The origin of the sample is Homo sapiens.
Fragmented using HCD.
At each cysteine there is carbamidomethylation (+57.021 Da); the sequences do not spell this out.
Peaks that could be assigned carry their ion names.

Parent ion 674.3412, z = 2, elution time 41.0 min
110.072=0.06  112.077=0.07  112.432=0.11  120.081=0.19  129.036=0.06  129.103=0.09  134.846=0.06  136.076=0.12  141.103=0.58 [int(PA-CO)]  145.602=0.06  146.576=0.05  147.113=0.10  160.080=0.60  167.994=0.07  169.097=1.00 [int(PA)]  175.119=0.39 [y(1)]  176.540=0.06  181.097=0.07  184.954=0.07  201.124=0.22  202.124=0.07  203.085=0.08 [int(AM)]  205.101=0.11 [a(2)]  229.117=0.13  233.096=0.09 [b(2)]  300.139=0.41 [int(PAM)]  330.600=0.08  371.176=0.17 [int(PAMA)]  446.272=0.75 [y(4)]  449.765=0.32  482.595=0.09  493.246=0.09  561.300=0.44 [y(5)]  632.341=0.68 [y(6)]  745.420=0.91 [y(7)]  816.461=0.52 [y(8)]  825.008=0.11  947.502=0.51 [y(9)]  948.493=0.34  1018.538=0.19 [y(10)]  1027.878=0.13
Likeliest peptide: MTPAMALADSAIR
Match probability: 99%
Competing matches: nothing close
Modified residues: none; Formula: C56H98N16O18S2; Calculated mass: 1346.6686 Da; Error: -0.6 ppm; Bonds covered: 9 of 12; Neutral mass: 1346.668 Da; Order not fixed by the main ion series: M1-T2, S10-I12